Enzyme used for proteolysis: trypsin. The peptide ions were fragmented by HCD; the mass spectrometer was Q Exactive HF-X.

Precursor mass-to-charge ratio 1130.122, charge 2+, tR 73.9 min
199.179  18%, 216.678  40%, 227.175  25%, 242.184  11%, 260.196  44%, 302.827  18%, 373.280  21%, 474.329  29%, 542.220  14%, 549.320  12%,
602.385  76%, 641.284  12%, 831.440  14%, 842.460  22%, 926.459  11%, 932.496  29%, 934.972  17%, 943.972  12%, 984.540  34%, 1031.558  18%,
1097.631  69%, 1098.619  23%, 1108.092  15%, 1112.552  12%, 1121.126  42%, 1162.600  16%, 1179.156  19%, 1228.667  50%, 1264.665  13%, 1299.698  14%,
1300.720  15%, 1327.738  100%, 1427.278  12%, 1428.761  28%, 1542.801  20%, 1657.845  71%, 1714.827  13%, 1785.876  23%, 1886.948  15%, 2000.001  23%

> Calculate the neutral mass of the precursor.
2258.229 Da [(m/z − 1.00728) × 2].

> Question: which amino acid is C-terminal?
It is lysine (K).

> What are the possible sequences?
ILLSSGRDAALMVTNDGATILK
Est. probability: 0.99

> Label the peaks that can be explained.
260.196: y2
373.280: y3
474.329: y4
602.385: y6
831.440: y8
932.496: y9
1031.558: y10
1162.600: y11
227.175: b2
842.460: b8
984.540: b10
1097.631: b11
549.320: b11²⁺
1228.667: b12
1327.738: b13
1428.761: b14
1542.801: b15
1657.845: b16
1785.876: b18
1886.948: b19
943.972: b19²⁺
2000.001: b20
242.184: y2-H2O
934.972: b19-H2O²⁺
199.179: a2
1121.126: parent-H2O²⁺